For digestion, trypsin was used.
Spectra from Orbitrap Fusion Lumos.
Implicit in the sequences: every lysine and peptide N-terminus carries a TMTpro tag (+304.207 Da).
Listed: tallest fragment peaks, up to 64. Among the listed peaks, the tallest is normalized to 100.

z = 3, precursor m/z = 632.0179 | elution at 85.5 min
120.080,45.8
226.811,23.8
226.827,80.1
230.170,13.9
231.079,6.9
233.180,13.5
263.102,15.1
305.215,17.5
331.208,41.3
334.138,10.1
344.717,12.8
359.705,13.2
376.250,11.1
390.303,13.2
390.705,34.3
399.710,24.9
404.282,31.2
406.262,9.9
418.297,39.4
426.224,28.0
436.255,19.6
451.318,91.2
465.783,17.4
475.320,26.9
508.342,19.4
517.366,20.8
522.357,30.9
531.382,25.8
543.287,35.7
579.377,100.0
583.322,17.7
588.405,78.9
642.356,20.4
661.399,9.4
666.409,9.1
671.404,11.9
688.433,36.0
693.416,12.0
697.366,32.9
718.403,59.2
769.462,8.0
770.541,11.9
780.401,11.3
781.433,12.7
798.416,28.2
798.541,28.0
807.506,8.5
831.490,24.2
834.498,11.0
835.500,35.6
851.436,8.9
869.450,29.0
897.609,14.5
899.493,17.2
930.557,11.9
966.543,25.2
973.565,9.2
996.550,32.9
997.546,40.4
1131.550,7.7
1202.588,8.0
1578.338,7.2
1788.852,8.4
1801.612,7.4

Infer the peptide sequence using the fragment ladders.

The precursor's neutral mass is 1893.032 Da, given m/z 632.0179 and charge 3+.

y series, C-terminal end first, starting from the mass of water plus a proton (19.018):
y1 451.318: +432.300 = K(+304.21)
y2 522.357: +71.039 = A
y3 579.377: +57.020 = G
Gap from the last y ion to MH+: 1314.66 = a gap, left open

b ladder as read from the N-terminus, with a proton (1.007) as the base:
b1 436.255: +435.248 = M with the terminal +304.21
b2 583.322: +147.067 = F
b3 697.366: +114.044 = N
b4 798.416: +101.050 = T
b5 869.450: +71.034 = A
b7 1131.550: +262.100 = perhaps D + F, or M + M (order unknown)
b8 1202.588: +71.038 = A

Given the precursor mass, the b ion at 1202.588 and the y ion at 579.377 break bonds that are 113.08 apart: L/I

These steps get as far as MFNTA<262.100>ALGAK, leaving the gaps open. L stands for leucine or isoleucine, which have the same mass.

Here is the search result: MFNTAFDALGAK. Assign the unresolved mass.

262.100 Da is FD, whose residues add up to 262.095.
Whole peptide: calculated 1893.032 Da, measured 1893.032.

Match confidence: 99%
Peak assignments: [(120.080, "Imm-F"), (305.215, "cleaved tag"), (334.138, "int. AFD"), (436.255, "b1"), (451.318, "y1"), (522.357, "y2"), (579.377, "y3"), (583.322, "b2"), (697.366, "b3"), (780.401, "b4-H2O"), (798.416, "b4"), (851.436, "b5-H2O"), (869.450, "b5"), (1131.550, "b7"), (1202.588, "b8")]